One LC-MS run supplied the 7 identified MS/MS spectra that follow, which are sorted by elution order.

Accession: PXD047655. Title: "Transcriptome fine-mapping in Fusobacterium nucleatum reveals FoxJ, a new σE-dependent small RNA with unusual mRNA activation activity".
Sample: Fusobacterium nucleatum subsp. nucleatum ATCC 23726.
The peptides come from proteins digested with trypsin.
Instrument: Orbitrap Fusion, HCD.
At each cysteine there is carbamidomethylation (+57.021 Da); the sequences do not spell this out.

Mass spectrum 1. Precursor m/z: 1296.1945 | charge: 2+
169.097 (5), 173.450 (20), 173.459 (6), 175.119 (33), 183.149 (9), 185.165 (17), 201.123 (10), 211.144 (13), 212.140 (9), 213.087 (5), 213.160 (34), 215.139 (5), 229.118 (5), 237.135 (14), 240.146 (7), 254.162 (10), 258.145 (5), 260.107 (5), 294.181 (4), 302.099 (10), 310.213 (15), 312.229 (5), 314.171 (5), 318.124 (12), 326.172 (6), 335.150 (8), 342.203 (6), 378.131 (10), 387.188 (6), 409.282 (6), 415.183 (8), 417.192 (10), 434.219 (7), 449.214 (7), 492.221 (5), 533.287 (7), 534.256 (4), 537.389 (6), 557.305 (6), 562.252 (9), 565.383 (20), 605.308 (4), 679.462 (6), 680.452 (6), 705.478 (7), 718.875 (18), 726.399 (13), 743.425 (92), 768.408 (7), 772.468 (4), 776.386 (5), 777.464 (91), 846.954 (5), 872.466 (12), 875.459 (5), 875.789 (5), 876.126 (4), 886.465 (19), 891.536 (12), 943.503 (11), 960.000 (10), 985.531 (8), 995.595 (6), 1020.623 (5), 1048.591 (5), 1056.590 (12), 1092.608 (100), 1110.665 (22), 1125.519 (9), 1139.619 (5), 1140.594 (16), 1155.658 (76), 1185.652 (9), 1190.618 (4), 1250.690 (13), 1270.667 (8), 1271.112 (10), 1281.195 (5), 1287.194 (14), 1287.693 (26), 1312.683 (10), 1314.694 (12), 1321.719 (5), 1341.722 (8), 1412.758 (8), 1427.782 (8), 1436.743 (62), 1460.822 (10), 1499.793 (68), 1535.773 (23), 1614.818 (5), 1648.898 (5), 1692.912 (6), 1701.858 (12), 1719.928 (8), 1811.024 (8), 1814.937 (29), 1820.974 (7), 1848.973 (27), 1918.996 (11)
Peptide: VIVPRPDISDSAADVLAEPIVVCR [very high]
Monoisotopic mass: 2590.3789 Da
Precursor error: -1.7 ppm
From protein: 3-aminobutyryl-CoA ammonia lyase (kal, Q8RHX1)
Residues whose order the peaks leave open: V1-I2, P6-D7, P19-I20
Interpreted peaks: [(175.119, "y1"), (183.149, "PI-CO internal"), (185.165, "a2"), (201.123, "IS internal"), (211.144, "PI internal"), (213.087, "PD internal"), (213.160, "b2"), (229.118, "DI internal"), (254.162, "PR internal"), (260.107, "VC internal"), (310.213, "IVP internal"), (312.229, "b3"), (314.171, "LAE internal"), (318.124, "y2-NH3"), (326.172, "PDI internal"), (335.150, "y2"), (409.282, "b4"), (417.192, "y3-NH3"), (434.219, "y3"), (533.287, "y4"), (537.389, "a5"), (565.383, "b5"), (718.875, "b14(2+)"), (726.399, "y6-NH3"), (743.425, "y6"), (768.408, "b15(2+)"), (777.464, "b7"), (872.466, "y7"), (943.503, "y8"), (1056.590, "y9"), (1092.608, "b10"), (1140.594, "y21(2+)"), (1155.658, "y10"), (1287.194, "p-H2O(2+)"), (1287.693, "p-NH3(2+)"), (1321.719, "b13"), (1341.722, "y12"), (1412.758, "y13"), (1436.743, "b14"), (1499.793, "y14"), (1614.818, "y15"), (1648.898, "b16"), (1701.858, "y16"), (1719.928, "b17"), (1814.937, "y17"), (1820.974, "a18"), (1848.973, "b18")]

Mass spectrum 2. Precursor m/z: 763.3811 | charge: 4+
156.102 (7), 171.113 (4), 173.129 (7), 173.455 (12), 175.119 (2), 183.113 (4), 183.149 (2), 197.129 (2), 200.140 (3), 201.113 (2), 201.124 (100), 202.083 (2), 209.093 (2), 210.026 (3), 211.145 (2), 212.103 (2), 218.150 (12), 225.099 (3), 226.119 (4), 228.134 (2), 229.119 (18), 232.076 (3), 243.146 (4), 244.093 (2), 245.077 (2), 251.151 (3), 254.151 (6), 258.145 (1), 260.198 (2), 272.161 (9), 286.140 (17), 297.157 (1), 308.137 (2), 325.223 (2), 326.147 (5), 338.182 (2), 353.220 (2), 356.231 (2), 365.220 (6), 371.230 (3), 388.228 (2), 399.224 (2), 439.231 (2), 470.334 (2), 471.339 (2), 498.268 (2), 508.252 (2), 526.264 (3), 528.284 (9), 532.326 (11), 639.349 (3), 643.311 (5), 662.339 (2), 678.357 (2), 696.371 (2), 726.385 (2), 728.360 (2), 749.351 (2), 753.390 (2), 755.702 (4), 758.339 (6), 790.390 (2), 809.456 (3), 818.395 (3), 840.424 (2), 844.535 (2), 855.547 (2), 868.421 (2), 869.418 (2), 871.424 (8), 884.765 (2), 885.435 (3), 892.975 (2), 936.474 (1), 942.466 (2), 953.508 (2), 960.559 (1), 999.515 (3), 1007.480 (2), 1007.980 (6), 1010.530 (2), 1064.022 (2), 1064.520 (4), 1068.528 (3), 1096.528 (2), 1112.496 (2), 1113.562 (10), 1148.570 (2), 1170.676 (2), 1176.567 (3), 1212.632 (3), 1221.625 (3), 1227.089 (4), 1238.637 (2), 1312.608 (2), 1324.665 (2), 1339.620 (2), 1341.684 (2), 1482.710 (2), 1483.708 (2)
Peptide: DIGITVTSHLSNLDEDQVNKIDDYFAK [very high]
Monoisotopic mass: 3049.4880 Da
Precursor error: +2.4 ppm
From protein: Translation initiation factor IF-2 (infB, Q8R5Z1)
Residues whose order the peaks leave open: D1-I2, T5-H9, S11-N12, L13-E15, D16-Q17, A26-K27
Interpreted peaks: [(171.113, "IG internal"), (183.113, "y3(2+)"), (200.140, "y2-H2O"), (201.124, "a2"), (202.083, "SN internal"), (218.150, "y2"), (225.099, "SH internal"), (228.134, "NL internal"), (229.119, "b2"), (243.146, "NK internal"), (244.093, "DQ internal"), (245.077, "DE internal"), (251.151, "HL internal"), (254.151, "GIT-H2O internal"), (258.145, "a3"), (272.161, "GIT internal"), (286.140, "b3"), (308.137, "TSH-H2O internal"), (326.147, "TSH internal"), (338.182, "SHL internal"), (356.231, "NKI internal"), (365.220, "y3"), (371.230, "a4"), (399.224, "b4"), (439.231, "TSHL internal"), (528.284, "y4"), (643.311, "y5"), (662.339, "y11-NH3(2+)"), (728.360, "y12(2+)"), (758.339, "y6"), (871.424, "y7"), (884.765, "y23(3+)"), (999.515, "y8"), (1007.480, "y17(2+)"), (1007.980, "y17(2+) iso1"), (1064.022, "y18(2+)"), (1064.520, "y18(2+) iso1"), (1096.528, "y9-NH3"), (1113.562, "y9"), (1212.632, "y10"), (1221.625, "b12-NH3"), (1238.637, "b12")]

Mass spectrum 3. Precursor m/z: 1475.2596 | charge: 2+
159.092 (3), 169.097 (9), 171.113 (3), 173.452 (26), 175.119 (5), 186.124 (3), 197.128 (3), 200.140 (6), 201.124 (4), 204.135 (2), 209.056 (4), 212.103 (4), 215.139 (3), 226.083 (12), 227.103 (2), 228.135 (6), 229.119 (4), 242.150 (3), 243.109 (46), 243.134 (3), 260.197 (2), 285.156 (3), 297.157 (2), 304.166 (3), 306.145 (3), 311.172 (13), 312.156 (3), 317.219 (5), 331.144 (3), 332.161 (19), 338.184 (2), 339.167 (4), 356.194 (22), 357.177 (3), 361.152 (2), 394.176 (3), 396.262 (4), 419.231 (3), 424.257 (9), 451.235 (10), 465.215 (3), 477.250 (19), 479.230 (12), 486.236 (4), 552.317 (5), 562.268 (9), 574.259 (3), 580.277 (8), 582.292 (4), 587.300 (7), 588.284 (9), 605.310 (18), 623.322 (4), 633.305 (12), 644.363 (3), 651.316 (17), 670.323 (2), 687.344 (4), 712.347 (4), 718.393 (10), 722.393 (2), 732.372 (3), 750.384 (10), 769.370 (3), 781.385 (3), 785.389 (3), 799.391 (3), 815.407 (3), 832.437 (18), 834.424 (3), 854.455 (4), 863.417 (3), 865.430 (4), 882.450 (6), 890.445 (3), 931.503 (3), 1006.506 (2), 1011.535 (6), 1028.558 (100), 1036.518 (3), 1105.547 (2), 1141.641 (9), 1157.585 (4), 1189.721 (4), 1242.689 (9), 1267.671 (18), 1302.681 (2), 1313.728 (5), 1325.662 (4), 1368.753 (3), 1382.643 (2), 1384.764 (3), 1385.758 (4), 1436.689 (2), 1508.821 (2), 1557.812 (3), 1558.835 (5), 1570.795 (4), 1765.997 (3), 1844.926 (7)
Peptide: NQIPAYFTAVGTQSSAATIPVNIQCGLK [very high]
Monoisotopic mass: 2948.5066 Da
Precursor error: -0.7 ppm
From protein: Transporter, dicarboxylate/amino acid:cation Na+/H+ symporter family protein (dctP, D5RD70)
Residues whose order the peaks leave open: N1-Q2, P4-Y6, F7-A9, V10-Q13, L27-K28
Interpreted peaks: [(169.097, "PA internal"), (171.113, "AV internal"), (197.128, "PV internal"), (200.140, "NI-CO internal"), (215.139, "TI internal"), (226.083, "b2-NH3"), (228.135, "NI internal"), (242.150, "QI internal"), (243.109, "b2"), (260.197, "y2"), (311.172, "PVN internal"), (317.219, "y3"), (331.144, "CGL internal"), (332.161, "PAY internal"), (338.184, "b3-H2O"), (339.167, "b3-NH3"), (356.194, "b3"), (419.231, "FTAV internal"), (424.257, "IPVN internal"), (477.250, "y4"), (479.230, "PAYF internal"), (552.317, "PVNIQ internal"), (580.277, "PAYFT internal"), (588.284, "y5-NH3"), (605.310, "y5"), (651.316, "PAYFTA internal"), (670.323, "b6-NH3"), (687.344, "b6"), (712.347, "PVNIQC internal"), (718.393, "y6"), (815.407, "y7-NH3"), (832.437, "y7"), (931.503, "y8"), (1006.506, "b9"), (1011.535, "y9-NH3"), (1028.558, "y9"), (1141.641, "y10"), (1242.689, "y11"), (1313.728, "y12"), (1384.764, "y13"), (1385.758, "y13 iso1"), (1558.835, "y15")]

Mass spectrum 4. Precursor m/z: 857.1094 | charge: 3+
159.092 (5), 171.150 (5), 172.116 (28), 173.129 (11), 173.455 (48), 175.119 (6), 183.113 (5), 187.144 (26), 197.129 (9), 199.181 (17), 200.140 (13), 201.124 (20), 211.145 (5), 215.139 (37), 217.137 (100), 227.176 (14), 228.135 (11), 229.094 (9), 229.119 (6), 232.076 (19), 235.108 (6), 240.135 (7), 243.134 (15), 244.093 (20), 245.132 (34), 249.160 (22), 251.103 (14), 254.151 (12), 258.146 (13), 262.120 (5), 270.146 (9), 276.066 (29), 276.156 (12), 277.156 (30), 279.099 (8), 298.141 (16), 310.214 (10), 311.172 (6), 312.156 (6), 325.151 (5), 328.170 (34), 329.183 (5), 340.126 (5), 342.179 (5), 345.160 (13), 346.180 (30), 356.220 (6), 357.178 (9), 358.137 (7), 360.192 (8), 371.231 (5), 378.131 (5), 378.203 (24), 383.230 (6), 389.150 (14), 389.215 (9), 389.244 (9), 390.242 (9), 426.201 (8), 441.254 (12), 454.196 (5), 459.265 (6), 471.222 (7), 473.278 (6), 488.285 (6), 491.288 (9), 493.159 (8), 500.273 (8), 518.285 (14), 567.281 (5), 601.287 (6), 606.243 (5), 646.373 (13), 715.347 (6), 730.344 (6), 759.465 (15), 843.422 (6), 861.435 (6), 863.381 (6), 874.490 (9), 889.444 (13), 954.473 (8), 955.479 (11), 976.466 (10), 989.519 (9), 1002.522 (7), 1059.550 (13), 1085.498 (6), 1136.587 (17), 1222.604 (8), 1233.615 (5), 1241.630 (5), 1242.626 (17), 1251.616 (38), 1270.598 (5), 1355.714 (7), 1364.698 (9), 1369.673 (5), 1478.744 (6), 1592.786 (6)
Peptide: MITLYLLENNIDFDDLKEIEK [very high]
Monoisotopic mass: 2568.3033 Da
Precursor error: +1.2 ppm
From protein: Cytidylate kinase (cmk, D5RF91)
Residues whose order the peaks leave open: M1-I2, Y5-E8, E20-K21
Interpreted peaks: [(217.137, "a2"), (245.132, "b2"), (258.146, "y2-H2O"), (276.156, "y2"), (328.170, "b3-H2O"), (340.126, "ENN-H2O internal"), (342.179, "NNI internal"), (346.180, "b3"), (356.220, "LLE internal"), (357.178, "LEN internal"), (358.137, "ENN internal"), (360.192, "TLY-H2O internal"), (371.231, "y3-H2O"), (378.131, "DFD internal"), (378.203, "TLY internal"), (389.244, "y3"), (390.242, "LYL internal"), (441.254, "b4-H2O"), (459.265, "b4"), (471.222, "LENN internal"), (491.288, "ITLY internal"), (493.159, "DFDD internal"), (500.273, "y4-H2O"), (518.285, "y4"), (646.373, "y5"), (759.465, "y6"), (874.490, "y7"), (989.519, "y8"), (1136.587, "y9"), (1233.615, "y10-H2O"), (1251.616, "y10"), (1364.698, "y11"), (1478.744, "y12"), (1592.786, "y13")]

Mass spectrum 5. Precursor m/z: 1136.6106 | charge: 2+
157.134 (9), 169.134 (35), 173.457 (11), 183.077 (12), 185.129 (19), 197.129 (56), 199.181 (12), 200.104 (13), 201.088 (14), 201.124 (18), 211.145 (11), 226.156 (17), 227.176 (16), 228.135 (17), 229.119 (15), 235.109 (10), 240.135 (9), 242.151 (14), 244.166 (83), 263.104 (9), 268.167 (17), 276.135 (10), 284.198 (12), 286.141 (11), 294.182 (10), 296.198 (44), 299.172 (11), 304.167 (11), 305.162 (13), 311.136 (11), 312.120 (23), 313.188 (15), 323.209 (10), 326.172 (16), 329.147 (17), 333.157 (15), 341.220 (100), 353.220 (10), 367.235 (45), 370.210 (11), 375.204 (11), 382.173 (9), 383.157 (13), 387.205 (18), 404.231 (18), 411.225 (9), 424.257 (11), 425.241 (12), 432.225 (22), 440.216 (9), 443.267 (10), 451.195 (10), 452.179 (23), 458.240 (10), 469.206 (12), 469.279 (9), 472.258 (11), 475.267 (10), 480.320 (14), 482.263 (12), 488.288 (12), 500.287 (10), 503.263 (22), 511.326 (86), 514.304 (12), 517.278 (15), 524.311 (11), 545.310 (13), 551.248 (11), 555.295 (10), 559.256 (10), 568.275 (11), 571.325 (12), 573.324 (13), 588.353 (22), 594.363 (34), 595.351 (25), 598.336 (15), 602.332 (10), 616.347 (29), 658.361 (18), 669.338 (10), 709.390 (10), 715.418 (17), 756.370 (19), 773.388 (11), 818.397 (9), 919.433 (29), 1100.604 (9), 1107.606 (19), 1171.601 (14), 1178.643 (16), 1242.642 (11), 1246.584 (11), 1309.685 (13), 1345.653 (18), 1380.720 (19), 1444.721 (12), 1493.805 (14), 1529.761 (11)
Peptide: LAVGAGFVIAMAGDIIDM(ox)PGLPK [very high]
Monoisotopic mass: 2271.2007 Da
Precursor error: +2.6 ppm
From protein: Formate--tetrahydrofolate ligase (fhs, Q8RHF4)
Residues whose order the peaks leave open: L1-A2, A5-G6, A10-M11, G13-I16, P19-L21, P22-K23
Interpreted peaks: [(157.134, "a2"), (185.129, "b2"), (226.156, "y2-H2O"), (228.135, "AVG internal"), (244.166, "y2"), (268.167, "PGL internal"), (276.135, "AGF internal"), (284.198, "b3"), (286.141, "GDI internal"), (299.172, "AVGA internal"), (304.167, "GFV internal"), (323.209, "b4-H2O"), (333.157, "GAGF internal"), (341.220, "b4"), (375.204, "AGFV internal"), (387.205, "IAMA internal"), (469.279, "b6"), (511.326, "y5"), (588.353, "a7"), (594.363, "y6-CH4SO"), (598.336, "b7-H2O"), (616.347, "b7"), (658.361, "y6"), (709.390, "y7-CH4SO"), (715.418, "b8"), (773.388, "y7"), (1107.606, "y11-CH4SO"), (1171.601, "y11"), (1178.643, "y12-CH4SO"), (1242.642, "y12"), (1309.685, "y13-CH4SO"), (1380.720, "y14-CH4SO"), (1444.721, "y14"), (1493.805, "y15-CH4SO")]

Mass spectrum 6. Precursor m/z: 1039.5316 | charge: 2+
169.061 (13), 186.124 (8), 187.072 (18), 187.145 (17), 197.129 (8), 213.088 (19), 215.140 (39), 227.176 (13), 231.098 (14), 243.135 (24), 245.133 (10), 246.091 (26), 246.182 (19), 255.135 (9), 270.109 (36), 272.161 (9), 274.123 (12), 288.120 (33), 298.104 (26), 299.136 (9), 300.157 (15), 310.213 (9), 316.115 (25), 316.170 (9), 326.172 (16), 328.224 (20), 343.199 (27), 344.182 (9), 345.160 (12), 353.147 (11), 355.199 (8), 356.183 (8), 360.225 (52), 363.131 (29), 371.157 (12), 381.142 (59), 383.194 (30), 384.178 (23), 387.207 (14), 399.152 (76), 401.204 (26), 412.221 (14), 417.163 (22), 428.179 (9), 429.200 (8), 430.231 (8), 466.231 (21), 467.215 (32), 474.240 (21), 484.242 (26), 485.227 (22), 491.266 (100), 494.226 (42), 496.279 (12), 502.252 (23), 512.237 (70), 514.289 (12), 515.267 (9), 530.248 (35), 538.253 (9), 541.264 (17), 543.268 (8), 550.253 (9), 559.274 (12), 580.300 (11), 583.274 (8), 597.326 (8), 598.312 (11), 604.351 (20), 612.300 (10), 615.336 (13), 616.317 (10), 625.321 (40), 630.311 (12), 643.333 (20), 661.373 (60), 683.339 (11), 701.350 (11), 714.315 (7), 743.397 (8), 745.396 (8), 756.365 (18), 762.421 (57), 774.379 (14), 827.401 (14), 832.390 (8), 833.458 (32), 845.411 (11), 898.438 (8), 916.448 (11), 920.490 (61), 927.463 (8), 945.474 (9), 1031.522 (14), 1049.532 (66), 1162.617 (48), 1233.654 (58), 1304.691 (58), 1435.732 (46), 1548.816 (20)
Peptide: EGETLLMAAIESATGIMNVK [very high]
Monoisotopic mass: 2077.0435 Da
Precursor error: +2.5 ppm
From protein: Citrate lyase subunit beta (citE, D5RB16)
Residues whose order the peaks leave open: E1-G2, V19-K20
Interpreted peaks: [(169.061, "b2-H2O"), (187.072, "b2"), (187.145, "TL-CO internal"), (197.129, "TL-H2O internal"), (213.088, "ET-H2O internal"), (215.140, "TL internal"), (227.176, "LL internal"), (231.098, "ET internal"), (243.135, "IE internal"), (245.133, "LM internal"), (246.091, "MN internal"), (246.182, "y2"), (272.161, "TGI internal"), (274.123, "MAA internal"), (288.120, "a3"), (298.104, "b3-H2O"), (310.213, "TLL-H2O internal"), (316.115, "b3"), (316.170, "LMA internal"), (326.172, "ETL-H2O internal"), (328.224, "TLL internal"), (343.199, "y3-NH3"), (344.182, "ETL internal"), (345.160, "MNV internal"), (360.225, "y3"), (387.207, "LMAA internal"), (399.152, "b4-H2O"), (401.204, "GETL internal"), (417.163, "b4"), (474.240, "y4-NH3"), (491.266, "y4"), (502.252, "a5"), (512.237, "b5-H2O"), (530.248, "b5"), (604.351, "y5"), (615.336, "a6"), (625.321, "b6-H2O"), (643.333, "b6"), (661.373, "y6"), (745.396, "y7-NH3"), (756.365, "b7-H2O"), (762.421, "y7"), (774.379, "b7"), (827.401, "b8-H2O"), (833.458, "y8"), (845.411, "b8"), (898.438, "b9-H2O"), (916.448, "b9"), (920.490, "y9"), (1031.522, "y10-H2O"), (1049.532, "y10"), (1162.617, "y11"), (1233.654, "y12"), (1304.691, "y13"), (1435.732, "y14"), (1548.816, "y15")]

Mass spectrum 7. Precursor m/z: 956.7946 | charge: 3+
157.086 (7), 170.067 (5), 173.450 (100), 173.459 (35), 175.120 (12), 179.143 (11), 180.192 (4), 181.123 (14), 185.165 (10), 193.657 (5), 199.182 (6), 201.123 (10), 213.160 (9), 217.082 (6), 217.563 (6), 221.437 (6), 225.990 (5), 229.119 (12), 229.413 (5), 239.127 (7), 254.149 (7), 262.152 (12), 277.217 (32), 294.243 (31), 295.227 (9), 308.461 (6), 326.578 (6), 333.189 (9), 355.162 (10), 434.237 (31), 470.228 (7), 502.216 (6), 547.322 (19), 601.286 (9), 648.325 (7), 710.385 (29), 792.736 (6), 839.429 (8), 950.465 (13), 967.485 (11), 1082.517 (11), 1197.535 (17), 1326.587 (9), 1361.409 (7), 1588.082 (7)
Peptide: VGDTVEVLITGLSEEEDDQEYITASR [high]
Monoisotopic mass: 2867.3560 Da
Precursor error: +2.1 ppm
From protein: 4-hydroxy-3-methylbut-2-enyl diphosphate reductase (ispH, D5RFQ6)
Residues whose order the peaks leave open: V1-E6, V7-E15
Interpreted peaks: [(175.120, "y1"), (262.152, "y2"), (333.189, "y3"), (355.162, "b4-H2O"), (434.237, "y4"), (547.322, "y5"), (601.286, "b6"), (710.385, "y6"), (839.429, "y7"), (950.465, "y8-NH3"), (967.485, "y8"), (1082.517, "y9"), (1197.535, "y10"), (1326.587, "y11")]